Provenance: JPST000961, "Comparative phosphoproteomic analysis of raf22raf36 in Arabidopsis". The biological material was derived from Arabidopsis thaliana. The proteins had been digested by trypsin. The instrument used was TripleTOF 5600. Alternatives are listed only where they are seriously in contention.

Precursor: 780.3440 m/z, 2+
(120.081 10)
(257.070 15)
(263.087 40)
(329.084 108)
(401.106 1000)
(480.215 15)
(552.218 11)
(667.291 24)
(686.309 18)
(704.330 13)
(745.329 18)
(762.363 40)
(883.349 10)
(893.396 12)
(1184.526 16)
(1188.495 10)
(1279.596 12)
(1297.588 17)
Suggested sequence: ELESFASESGFLDE
Confidence in the match: 0.90
Alternative assignments: none found
Mods: none | Calculated mass: 1558.6675 Da | Error: +3.8 ppm | Cleavages seen: 4 of 13 | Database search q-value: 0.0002 | Precursor neutral mass: 1558.673 Da
Ions assigned:
imm. F: 120.08
y2: 263.09
y6: 667.29
b8: 893.40
b11: 1184.53
y11: 1188.50
b12-18: 1279.60
b12: 1297.59